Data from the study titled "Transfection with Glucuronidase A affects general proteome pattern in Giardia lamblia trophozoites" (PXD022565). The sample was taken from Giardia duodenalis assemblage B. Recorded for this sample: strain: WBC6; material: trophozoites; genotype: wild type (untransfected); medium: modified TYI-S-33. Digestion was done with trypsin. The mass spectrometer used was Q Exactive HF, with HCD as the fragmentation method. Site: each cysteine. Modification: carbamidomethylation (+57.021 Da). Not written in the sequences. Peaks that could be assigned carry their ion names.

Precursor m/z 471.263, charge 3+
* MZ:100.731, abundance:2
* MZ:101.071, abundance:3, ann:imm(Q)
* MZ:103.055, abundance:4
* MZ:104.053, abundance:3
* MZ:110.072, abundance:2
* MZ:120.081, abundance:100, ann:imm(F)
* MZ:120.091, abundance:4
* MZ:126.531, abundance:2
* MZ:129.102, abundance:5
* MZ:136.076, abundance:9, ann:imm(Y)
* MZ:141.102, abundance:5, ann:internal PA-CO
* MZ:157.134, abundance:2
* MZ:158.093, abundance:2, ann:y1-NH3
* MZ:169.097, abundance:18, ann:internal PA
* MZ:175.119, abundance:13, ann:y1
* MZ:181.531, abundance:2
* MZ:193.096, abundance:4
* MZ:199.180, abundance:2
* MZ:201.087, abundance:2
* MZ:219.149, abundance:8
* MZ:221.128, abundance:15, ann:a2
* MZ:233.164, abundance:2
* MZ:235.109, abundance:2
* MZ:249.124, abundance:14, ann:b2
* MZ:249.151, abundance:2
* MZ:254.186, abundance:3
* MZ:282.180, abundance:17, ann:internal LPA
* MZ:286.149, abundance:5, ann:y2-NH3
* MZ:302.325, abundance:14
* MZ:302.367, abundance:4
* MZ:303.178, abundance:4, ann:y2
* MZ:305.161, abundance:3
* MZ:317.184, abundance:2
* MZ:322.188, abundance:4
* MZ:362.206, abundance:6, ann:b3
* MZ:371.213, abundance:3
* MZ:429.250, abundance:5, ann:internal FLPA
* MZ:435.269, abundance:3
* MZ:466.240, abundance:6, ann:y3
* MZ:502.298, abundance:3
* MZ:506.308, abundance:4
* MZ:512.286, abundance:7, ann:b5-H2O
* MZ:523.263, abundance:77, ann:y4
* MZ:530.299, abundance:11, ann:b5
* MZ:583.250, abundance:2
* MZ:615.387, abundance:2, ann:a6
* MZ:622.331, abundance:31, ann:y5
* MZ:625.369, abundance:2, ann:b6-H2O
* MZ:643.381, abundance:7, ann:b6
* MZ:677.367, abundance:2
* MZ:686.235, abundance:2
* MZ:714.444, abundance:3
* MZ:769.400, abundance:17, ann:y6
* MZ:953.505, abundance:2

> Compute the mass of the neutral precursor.
That works out to 1410.767 Da: (m/z − 1.00728) × 3.

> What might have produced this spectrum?
TFLPAIFVGYQR (prob. 99%)

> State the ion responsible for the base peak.
Ion: imm(F). m/z: 120.081. Corresponds to the immonium ion of phenylalanine.

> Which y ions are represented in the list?
y1, y2, y3, y4, y5 and y6.